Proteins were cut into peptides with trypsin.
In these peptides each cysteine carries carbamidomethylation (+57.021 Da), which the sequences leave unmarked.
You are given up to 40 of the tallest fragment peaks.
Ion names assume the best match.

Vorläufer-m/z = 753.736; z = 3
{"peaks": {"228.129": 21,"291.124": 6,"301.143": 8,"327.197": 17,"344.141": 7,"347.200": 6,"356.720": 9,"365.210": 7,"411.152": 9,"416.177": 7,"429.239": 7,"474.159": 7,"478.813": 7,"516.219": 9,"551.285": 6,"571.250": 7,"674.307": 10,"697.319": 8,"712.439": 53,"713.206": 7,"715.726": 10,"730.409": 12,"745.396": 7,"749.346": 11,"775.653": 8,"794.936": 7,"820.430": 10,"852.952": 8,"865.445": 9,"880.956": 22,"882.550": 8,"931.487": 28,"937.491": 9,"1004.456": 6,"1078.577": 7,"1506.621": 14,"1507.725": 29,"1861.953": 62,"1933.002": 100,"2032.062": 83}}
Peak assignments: y6 712.439; y6++ 356.720; y8 +GI 882.550; y13++ 730.409; y14++ +E 794.936; y16++ +GD 880.956; y17 +T 1861.953; y17++ 931.487; y18 +A 1933.002; y19 +V 2032.062; b2 +NL 228.129; b3 +V 327.197
Top hit: NLVATGDEIATEYGIPVVNKR (confidence 0.90)
Molecular formula: C99H163N27O33
Calculated mass: 2258.1907 Da
Matched intensity: 63%
Neutral mass: 2258.186 Da